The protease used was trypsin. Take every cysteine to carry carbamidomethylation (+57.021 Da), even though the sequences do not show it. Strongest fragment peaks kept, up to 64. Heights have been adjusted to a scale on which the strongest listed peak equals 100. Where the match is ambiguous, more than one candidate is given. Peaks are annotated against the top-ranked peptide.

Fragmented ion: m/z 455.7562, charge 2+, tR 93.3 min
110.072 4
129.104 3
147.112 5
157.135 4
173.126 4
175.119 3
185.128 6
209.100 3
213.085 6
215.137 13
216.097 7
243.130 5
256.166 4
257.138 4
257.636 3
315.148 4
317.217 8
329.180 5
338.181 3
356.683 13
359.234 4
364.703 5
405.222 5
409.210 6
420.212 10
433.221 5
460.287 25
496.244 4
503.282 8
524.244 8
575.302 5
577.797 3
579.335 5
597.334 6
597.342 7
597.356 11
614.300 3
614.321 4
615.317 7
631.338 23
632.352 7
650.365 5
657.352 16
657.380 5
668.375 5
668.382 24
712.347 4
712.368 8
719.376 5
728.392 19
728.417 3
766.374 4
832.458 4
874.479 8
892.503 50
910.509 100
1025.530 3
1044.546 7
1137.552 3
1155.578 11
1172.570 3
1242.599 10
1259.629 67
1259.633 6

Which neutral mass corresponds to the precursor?
Evaluating 2 × (m/z − 1.00728) gives 909.498 Da.

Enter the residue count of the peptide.
Length: 8 residues.

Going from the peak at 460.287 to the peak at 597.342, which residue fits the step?
That is a gap of 137.055, so it matches histidine (H) (residue mass 137.059).

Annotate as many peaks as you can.
175.119 is y1 +R, 359.234 is y3 +AI, 460.287 is y4 +T, 597.342 is y5 +H, 668.382 is y6 +A, 243.130 is b2 +EL, 579.335 is y5-18, 650.365 is y6-18, 433.221 is b4-18, 215.137 is a2, 910.509 is precursor, 110.072 is immonium H

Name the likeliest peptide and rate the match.
ELAHTAIR (confident)

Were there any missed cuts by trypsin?
Count: 0.

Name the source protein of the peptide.
Cysteine desulfurase IscS (iscS, O25008, Helicobacter pylori), residues 347 to 354.

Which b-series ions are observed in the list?
b2.